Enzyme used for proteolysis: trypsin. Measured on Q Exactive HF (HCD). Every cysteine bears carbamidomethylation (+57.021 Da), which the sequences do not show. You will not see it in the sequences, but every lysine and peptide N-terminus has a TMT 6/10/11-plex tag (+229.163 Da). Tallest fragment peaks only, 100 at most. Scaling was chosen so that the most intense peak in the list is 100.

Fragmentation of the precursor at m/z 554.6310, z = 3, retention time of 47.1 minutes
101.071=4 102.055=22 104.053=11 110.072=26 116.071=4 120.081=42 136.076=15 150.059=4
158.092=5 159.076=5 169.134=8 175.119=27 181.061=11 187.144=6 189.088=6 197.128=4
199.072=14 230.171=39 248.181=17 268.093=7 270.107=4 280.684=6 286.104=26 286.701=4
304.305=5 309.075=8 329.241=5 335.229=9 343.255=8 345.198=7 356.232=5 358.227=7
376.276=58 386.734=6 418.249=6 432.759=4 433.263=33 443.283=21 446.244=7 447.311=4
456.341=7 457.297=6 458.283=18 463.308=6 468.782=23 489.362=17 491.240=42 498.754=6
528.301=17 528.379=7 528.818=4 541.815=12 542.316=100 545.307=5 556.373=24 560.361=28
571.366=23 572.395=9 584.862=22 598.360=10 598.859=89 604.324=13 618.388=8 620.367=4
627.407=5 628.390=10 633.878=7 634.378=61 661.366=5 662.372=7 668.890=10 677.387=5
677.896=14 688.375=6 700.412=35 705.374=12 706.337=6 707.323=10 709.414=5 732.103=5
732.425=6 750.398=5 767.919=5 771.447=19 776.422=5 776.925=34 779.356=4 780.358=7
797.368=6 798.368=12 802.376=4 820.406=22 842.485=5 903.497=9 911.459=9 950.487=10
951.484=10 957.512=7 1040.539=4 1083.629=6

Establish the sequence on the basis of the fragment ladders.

Taking the precursor at m/z 554.6310 with its charge of 3+, we get a neutral mass of 1660.871 Da.

For the y series, read from the C-terminus and start from water plus a proton (19.018):
y1 175.119: +156.101 = R
y? 491.240: +316.121 = perhaps C(+57.02) + R (order unknown)
y? 604.324: +113.084 = L/I
y? 705.374: +101.050 = T
y? 820.406: +115.032 = D
Remainder from the last y ion to MH+: 841.47 = an unread stretch

Start at 1.007 (a proton) and follow the b series from the N-terminus:
b1 345.198: +344.191 = D with the terminal +229.16
b2 458.283: +113.085 = L/I
b3 571.366: +113.083 = L/I
b4 700.412: +129.046 = E
b5 771.447: +71.035 = A
b6 842.485: +71.038 = A
b7 957.512: +115.027 = D

Result: DLLEAADTL[316.121]R, incomplete where a mass is shown. Leu and Ile weigh the same, so both are written L.

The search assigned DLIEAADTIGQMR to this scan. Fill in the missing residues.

The gap of 316.121 is GQM, calculated 316.121.
Total: 1660.866 Da calculated, 1660.871 Da from the precursor.

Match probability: 0.99
Assignments: 101.071 imm(Q) | 102.055 imm(E) | 104.053 imm(M) | 158.092 y1-NH3 | 175.119 y1 | 230.171 cleaved tag | 345.198 b1 | 458.283 b2 | 491.240 y4 | 571.366 b3 | 604.324 y5 | 700.412 b4 | 705.374 y6 | 771.447 b5 | 820.406 y7 | 842.485 b6 | 957.512 b7 | 1040.539 b8-H2O